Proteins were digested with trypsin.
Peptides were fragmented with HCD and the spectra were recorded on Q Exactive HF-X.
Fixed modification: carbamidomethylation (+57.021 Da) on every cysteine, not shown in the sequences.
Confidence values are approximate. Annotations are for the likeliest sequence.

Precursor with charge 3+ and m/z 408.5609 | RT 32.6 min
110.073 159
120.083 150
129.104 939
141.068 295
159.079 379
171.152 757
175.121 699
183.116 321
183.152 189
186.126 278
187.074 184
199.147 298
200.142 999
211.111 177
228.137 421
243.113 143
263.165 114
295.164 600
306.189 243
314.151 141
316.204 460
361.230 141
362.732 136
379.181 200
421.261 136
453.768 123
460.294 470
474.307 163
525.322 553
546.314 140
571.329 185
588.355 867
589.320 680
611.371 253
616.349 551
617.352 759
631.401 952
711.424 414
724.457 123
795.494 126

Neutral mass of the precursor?
The expression (m/z − 1.00728) × 3 evaluates to 1222.661 Da.

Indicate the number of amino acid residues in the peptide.
Residues: 11.

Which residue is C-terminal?
Arginine, R.

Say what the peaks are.
175.12 [y1]; 474.31 [y4]; 611.37 [y5]; 306.19 [y5^2]; 724.46 [y6]; 362.73 [y6^2]; 795.49 [y7]; 187.07 [b2]; 453.77 [y8-17^2]; 159.08 [a2]; 110.07 [imm H]

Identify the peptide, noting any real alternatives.
GENQAIHIVSR (confident, 99%)